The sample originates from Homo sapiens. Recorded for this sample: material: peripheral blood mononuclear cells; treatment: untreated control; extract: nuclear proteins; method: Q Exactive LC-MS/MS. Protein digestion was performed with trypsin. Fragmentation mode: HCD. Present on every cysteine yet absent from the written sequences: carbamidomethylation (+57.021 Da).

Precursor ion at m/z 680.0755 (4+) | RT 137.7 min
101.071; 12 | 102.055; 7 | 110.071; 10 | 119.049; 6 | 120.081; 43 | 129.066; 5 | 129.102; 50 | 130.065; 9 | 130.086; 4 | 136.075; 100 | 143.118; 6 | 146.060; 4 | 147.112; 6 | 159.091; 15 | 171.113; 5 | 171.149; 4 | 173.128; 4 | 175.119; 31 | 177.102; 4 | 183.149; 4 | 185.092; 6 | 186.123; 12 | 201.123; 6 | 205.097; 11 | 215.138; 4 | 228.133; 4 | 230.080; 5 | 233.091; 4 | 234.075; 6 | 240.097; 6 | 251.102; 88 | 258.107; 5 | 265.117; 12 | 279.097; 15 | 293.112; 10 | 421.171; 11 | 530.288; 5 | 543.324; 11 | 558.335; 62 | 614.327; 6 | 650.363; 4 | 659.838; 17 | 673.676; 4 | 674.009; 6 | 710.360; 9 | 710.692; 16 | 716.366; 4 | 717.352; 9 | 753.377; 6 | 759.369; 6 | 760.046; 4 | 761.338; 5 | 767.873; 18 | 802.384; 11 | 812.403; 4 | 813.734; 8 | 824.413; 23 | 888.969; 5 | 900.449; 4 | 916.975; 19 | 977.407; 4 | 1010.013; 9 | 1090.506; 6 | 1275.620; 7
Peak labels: 101.071 -> Imm-Q | 102.055 -> Imm-E | 136.075 -> Imm-Y | 159.091 -> Imm-W | 175.119 -> y1 | 186.123 -> internal GK | 215.138 -> internal LT | 240.097 -> internal EQ-H2O | 251.102 -> a2 | 258.107 -> internal EQ | 265.117 -> internal YE-CO | 279.097 -> b2 | 293.112 -> internal YE | 421.171 -> internal YEQ | 530.288 -> y9²⁺ | 558.335 -> y5 | 659.838 -> y11²⁺ | 673.676 -> y17³⁺ | 674.009 -> y17³⁺+i | 716.366 -> y18³⁺ | 717.352 -> y12²⁺ | 767.873 -> y13²⁺ | 813.734 -> y20³⁺ | 824.413 -> y14²⁺ | 916.975 -> y16²⁺ | 1010.013 -> y17²⁺
Shortlist:
1. N[Deamidated]YYEQWGKLTDCVVMRDPASKR, probability 98%
PTMs: deamidation on N1
Calculated monoisotopic mass: 2716.2738 Da
Taxon: Homo sapiens
Neutral mass: 2716.273 Da
Order taken from the database: N1-Y2, Y3-E4, G7-K8, C12-V13, V14-D17, P18-K21